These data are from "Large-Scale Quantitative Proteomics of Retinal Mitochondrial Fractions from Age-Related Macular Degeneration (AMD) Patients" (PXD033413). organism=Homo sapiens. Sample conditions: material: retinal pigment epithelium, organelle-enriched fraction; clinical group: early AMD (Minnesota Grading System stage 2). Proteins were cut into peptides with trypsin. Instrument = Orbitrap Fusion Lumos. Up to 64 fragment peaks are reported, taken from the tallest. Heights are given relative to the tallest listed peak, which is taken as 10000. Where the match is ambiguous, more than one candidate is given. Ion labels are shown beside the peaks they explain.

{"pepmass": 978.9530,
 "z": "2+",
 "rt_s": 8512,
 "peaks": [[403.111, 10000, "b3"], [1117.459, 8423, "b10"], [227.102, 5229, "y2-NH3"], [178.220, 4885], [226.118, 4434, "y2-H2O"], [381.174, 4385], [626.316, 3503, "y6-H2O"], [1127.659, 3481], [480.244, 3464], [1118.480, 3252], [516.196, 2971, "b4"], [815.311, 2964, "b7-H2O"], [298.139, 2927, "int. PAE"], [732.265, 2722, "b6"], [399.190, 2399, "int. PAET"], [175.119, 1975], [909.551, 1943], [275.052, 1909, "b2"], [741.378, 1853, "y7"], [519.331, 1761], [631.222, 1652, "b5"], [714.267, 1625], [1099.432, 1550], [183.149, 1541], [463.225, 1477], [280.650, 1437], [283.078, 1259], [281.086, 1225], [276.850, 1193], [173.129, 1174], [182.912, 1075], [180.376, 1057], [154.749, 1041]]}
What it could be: {"C[Pyro-carbamidomethyl]MQLDTTGNLVPAETVQP": "40%"}
Measured neutral mass: 1955.891 Da